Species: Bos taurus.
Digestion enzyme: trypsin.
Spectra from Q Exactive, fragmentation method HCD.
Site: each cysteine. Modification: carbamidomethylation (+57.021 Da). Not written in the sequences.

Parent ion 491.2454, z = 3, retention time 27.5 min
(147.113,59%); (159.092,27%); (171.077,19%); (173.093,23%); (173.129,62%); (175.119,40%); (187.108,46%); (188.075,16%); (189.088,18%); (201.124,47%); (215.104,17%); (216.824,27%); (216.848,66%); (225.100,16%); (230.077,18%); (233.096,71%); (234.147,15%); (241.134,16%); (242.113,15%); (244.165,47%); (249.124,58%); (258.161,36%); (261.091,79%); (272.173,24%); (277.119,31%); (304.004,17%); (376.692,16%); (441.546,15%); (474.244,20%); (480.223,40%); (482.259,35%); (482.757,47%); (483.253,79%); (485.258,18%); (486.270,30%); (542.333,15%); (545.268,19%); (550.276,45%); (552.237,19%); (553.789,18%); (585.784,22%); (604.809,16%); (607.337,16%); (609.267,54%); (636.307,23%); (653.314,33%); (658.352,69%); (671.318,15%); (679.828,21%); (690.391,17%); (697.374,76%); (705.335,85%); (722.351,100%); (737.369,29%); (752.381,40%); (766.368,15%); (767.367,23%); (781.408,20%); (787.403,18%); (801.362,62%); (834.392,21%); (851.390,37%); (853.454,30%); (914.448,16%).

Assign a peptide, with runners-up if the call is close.
LSTAANIGHM(+15.99)DTPK
Confidence: 99%
Alternatives: n/a

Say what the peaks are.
[(147.113, "y1"), (173.129, "a2"), (201.124, "b2"), (244.165, "y2"), (553.789, "y11-CH4SO²⁺"), (585.784, "y11²⁺"), (636.307, "y12²⁺"), (671.318, "y13-NH3²⁺"), (679.828, "y13²⁺"), (801.362, "y7"), (914.448, "y8")]
Likely co-fragmented peptide: MELEAM(+15.99)SR (2+), giving y1 175.119, b2 261.091, y4 480.223, y5 609.267, y6 722.351, y7 851.390